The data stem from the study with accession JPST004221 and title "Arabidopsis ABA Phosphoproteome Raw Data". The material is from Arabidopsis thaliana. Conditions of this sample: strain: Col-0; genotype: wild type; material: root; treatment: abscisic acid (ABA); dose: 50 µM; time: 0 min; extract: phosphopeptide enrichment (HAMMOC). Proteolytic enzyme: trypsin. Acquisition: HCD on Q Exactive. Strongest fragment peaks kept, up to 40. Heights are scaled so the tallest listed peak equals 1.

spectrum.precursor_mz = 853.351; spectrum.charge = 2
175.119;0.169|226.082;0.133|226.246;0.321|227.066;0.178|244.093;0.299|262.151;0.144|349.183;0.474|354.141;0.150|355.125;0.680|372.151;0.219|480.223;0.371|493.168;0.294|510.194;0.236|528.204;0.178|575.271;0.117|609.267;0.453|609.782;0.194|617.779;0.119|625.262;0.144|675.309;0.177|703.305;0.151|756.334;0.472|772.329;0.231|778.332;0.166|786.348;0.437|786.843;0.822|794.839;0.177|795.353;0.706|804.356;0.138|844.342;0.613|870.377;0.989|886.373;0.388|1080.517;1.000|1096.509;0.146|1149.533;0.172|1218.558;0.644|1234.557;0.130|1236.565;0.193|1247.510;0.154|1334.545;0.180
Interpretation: QDQSS(+79.97)PINFEMSSR
Confidence: near certain, 99%
Alternatives: none close
Monoisotopic mass: 1704.6815 Da; Observed mass: 1704.687 Da; Residues the ladder does not order: Q1-D2, P6-I7
Labelled peaks: 175.119 (y1), 226.082 (b2-18), 227.066 (b2-17), 244.093 (b2), 262.151 (y2), 349.183 (y3), 354.141 (b3-18), 355.125 (b3-17), 372.151 (b3), 480.223 (y4), 528.204 (b5-98), 575.271 (y10-98(2+)), 609.267 (y5), 625.262 (b6-98), 756.334 (y6), 804.356 (precursor-98(2+)), 844.342 (precursor-18(2+)), 870.377 (y7), 1080.517 (y9), 1149.533 (y10-98), 1236.565 (y11-98), 1247.510 (y10), 1334.545 (y11)